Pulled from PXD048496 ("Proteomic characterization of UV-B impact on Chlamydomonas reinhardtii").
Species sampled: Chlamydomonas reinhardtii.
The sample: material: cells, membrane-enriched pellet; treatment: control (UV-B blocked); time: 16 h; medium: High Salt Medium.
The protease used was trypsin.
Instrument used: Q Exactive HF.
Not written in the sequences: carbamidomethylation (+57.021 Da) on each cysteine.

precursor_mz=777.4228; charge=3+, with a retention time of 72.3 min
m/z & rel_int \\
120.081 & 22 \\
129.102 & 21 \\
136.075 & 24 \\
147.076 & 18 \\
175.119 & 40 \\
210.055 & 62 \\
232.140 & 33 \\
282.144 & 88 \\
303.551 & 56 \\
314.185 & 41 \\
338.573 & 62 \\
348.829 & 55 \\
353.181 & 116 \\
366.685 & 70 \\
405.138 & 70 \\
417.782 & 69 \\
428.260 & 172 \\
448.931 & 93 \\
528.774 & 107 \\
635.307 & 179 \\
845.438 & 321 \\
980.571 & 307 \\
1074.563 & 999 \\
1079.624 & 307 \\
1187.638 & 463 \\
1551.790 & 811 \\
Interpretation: RSVYEPLATGLVAVDAM[Oxidation]IPVGR [fairly high]
PTMs: oxidation on M17 | Formula: C103H172N28O31S | Calculated mass: 2329.2464 Da | Matched intensity: 60% | Backbone bonds with an ion: 8 of 21 | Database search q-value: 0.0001 | Stretches of unproven order: R1-E5, A8-G10, V12-I18, P19-V20
Fragment matches: 1074.56 b(10); 1187.64 b(11); 845.44 b(7); 1079.62 y(11)-CH4SO; 635.31 b(5); 428.26 y(4); 528.77 b(10)-H2O 2+; 366.69 b(6) 2+; 314.19 y(3)-NH3; 175.12 y(1); 232.14 y(2); 136.08 immonium Y